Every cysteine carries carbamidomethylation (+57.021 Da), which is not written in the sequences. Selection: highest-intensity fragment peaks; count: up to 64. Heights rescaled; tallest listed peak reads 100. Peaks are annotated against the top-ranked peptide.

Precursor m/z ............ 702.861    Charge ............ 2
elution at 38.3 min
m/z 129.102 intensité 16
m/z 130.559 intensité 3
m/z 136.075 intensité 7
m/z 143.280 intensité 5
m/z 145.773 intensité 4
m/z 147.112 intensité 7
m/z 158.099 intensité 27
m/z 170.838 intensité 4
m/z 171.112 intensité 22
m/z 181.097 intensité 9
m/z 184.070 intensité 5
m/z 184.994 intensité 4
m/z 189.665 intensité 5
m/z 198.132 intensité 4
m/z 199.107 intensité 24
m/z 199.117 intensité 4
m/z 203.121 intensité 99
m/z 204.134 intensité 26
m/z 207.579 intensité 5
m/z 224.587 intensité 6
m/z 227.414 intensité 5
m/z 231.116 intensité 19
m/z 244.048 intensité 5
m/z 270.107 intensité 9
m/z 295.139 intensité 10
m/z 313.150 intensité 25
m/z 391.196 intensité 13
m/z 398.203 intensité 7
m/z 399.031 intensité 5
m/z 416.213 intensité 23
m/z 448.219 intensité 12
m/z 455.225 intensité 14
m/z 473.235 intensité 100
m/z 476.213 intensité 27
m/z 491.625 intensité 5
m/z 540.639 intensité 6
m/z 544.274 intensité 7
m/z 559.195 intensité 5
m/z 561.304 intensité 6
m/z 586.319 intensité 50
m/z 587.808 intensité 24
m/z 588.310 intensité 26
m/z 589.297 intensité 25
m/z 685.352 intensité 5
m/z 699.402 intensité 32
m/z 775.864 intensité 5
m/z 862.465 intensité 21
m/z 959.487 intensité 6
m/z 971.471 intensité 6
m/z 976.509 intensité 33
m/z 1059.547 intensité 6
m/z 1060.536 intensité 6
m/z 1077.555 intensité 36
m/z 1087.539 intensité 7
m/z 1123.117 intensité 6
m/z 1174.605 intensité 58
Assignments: y1 (147.112), y2 (204.134), y4 (416.213), y5 (473.235), y6 (586.319), y7 (699.402), y8 (862.465), y9 (976.509), y10 (1077.555), y11 (1174.605), y11++ (587.808), b2 (231.116), y1-H2O (129.102), y4-H2O (398.203), y5-H2O (455.225), y9-NH3 (959.487), y10-H2O (1059.547), y10-NH3 (1060.536), a2 (203.121), internal IG (171.112), internal PT-H2O (181.097), internal PT (199.107), internal GPD (270.107), internal PTN-H2O (295.139), internal PTN (313.150), internal NYL (391.196), internal PTNY (476.213), internal PTNYL (589.297), immonium Y (136.075), y11++ 13C (588.310)
Proposed sequence: MVPTNYLIGPDGK (confident, 99%)
Modified residues: none
Formula: C63H101N15O19S
Share of listed intensity explained: 83%
Order not fixed by the main ion series: M1-V2, P10-D11

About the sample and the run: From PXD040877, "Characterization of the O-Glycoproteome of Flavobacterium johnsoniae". Species sampled: Flavobacterium johnsoniae UW101. Recorded for this sample: strain: UW101; extract: SDS-PAGE gel bands, trypsin digest. The protease used was trypsin. Spectra from Orbitrap Fusion Lumos.